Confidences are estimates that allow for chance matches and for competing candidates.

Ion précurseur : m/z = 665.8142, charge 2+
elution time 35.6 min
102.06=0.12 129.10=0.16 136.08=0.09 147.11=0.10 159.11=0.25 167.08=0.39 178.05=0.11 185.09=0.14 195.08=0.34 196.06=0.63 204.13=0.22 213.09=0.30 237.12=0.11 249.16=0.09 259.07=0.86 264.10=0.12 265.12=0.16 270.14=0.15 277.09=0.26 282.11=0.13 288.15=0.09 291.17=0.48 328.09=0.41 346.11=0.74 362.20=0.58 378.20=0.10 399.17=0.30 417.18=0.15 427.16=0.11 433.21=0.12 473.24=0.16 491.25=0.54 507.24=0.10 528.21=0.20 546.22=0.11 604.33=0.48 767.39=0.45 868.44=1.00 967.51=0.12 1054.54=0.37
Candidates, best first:
* EM(+15.99)SVTYIEASGK | firm
Modifications: oxidation on M2 | Formula: C56H91N13O22S | Monoisotopic mass: 1329.6122 Da | Error: +1.2 ppm | Intensity explained: 69% | Backbone bonds with an ion: 10 of 11 | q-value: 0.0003 | Protein match: Tartrate-resistant acid phosphatase type 5 (ACP5, P09889) | Species: Sus scrofa | Precursor neutral mass: 1329.614 Da
Annotation:
y1: 147.11
y2: 204.13
y3: 291.17
y4: 362.20
y5: 491.25
y6: 604.33
y7: 767.39
y8: 868.44
y9: 967.51
y10: 1054.54
b2: 277.09
y1-H2O: 129.10
y5-H2O: 473.24
b2-CH4SO: 213.09
b2-H2O: 259.07
b3-H2O: 346.11
b5-H2O: 546.22
a1: 102.06
internal TY-CO: 237.12
internal TY: 265.12
internal SVT-H2O: 270.14
internal SVT: 288.15
internal TYI: 378.20
internal TYIE: 507.24
imm Y: 136.08

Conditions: The sample comes from Sus scrofa domesticus. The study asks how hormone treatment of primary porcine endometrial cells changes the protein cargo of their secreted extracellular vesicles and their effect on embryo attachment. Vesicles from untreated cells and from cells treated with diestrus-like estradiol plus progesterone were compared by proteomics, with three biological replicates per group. EVs isolated from serum-free conditioned medium of primary endometrial cells; proteins separated by 12.5% SDS-PAGE, in-gel trypsin digestion; nano-RP C18 LC (100 min gradient) on Q Exactive Plus, DDA; emPAI quantification. The sample: strain: primary endometrial cells; material: extracellular vesicles from cell culture medium; medium: DMEM without fetal bovine serum. Proteins were digested with trypsin.